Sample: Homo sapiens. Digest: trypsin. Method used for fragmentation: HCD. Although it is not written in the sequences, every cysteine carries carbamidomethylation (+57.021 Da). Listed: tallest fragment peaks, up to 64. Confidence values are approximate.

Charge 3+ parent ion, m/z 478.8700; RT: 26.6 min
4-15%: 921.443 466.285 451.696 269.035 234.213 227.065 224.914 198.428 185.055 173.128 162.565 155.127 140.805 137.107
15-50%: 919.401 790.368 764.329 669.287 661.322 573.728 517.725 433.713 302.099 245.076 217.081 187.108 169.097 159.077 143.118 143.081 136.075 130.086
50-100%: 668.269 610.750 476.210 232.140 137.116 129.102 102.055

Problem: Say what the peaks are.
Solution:
- 232.14: y2 +GR
- 476.21: y4 +ED
- 661.32: y6 +GK
- 790.37: y7 +E
- 919.40: y8 +E
- 517.73: y9^2 +D
- 610.75: y11^2 +GE
- 668.27: y12^2 +D
- 451.70: y8-NH3^2
- 573.73: y10-NH3^2
- 187.11: a2
- 217.08: int ED-CO
- 227.07: int ED-H2O
- 245.08: int ED
- 302.10: int DGE
- 102.06: imm. E

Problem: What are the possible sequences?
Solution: VDGEDEEGKEDGR
Confidence: very high, 99%

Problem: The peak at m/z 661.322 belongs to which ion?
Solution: m/z 661.322 is assigned as y6, that is, the last 6 residues (GKEDGR), charge 1+.